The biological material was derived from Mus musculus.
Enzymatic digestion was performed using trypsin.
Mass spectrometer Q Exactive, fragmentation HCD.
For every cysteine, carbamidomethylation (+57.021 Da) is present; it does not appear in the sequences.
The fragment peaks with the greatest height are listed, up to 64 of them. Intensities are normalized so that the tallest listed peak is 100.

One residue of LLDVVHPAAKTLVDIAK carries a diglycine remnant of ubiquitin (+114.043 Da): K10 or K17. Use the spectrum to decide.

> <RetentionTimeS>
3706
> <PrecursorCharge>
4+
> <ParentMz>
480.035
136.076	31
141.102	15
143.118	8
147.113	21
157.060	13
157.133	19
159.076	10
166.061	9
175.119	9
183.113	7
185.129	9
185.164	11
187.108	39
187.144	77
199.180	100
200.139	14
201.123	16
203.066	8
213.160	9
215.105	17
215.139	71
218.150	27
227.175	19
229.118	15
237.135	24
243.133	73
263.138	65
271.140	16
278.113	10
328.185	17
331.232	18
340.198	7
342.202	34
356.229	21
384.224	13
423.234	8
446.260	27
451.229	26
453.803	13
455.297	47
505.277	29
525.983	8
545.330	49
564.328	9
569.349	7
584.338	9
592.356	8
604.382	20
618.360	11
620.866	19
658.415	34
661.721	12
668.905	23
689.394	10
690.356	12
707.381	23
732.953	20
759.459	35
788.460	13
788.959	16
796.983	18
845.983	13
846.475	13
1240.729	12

y5 at 545.330, y6 at 658.415 and y7 at 759.459: consistent with K10, not with K17. The site is K10, and the peptide is written LLDVVHPAAK[GG]TLVDIAK.

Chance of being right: 0.99
Fragment matches: {"y1": 147.113, "y2": 218.150, "y3": 331.232, "y4": 446.260, "y5": 545.330, "y6": 658.415, "y7": 759.459, "y11": 1240.729, "y11^2": 620.866, "y12^2": 689.394, "y14^2": 788.460, "y14^3": 525.983, "y15^2": 845.983, "y15^3": 564.328, "b2": 227.175, "b3": 342.202, "y2-H2O": 200.139, "y2-NH3": 201.123, "a2": 199.180, "LDV internal": 328.185, "DVVH internal": 451.229, "y14^2+i": 788.959}